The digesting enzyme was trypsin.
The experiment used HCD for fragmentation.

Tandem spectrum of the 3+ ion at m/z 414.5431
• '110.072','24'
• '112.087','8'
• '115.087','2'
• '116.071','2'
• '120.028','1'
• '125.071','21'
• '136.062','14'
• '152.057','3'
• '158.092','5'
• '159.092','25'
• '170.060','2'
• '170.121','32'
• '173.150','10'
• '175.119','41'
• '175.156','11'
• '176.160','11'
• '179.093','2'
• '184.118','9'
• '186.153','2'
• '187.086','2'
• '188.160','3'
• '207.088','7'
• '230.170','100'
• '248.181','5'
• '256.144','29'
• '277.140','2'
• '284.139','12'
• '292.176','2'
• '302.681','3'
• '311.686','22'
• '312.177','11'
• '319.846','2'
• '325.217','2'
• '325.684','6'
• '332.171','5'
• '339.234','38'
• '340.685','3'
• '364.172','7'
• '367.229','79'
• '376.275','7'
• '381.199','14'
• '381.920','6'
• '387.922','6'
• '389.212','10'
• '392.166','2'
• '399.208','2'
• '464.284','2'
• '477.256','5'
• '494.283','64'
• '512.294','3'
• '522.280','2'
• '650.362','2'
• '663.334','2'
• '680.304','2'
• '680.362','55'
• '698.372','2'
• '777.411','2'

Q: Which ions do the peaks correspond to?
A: {"175.119": "y1", "312.177": "y2", "367.229": "b1", "184.118": "b1²⁺", "464.284": "b2", "650.362": "b3", "325.684": "b3²⁺", "158.092": "y1-NH3", "381.199": "y3-H3PO4", "494.283": "y4-H3PO4", "680.362": "y5-H3PO4", "340.685": "y5-H3PO4²⁺", "777.411": "y6-H3PO4", "389.212": "y6-H3PO4²⁺", "339.234": "a1", "256.144": "PW-CO internal", "284.139": "PW internal", "110.072": "H immonium", "112.087": "R-NH3 immonium", "159.092": "W immonium", "230.170": "cleaved tag"}

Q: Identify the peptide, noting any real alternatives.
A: (+229.16)-HPWIS(+79.97)HR, probability 99%

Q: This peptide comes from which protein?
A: Calcium/calmodulin-dependent protein kinase type II subunit alpha (Camk2a, P11798), residues 268 to 274.

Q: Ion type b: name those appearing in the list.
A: b1, b2 and b3.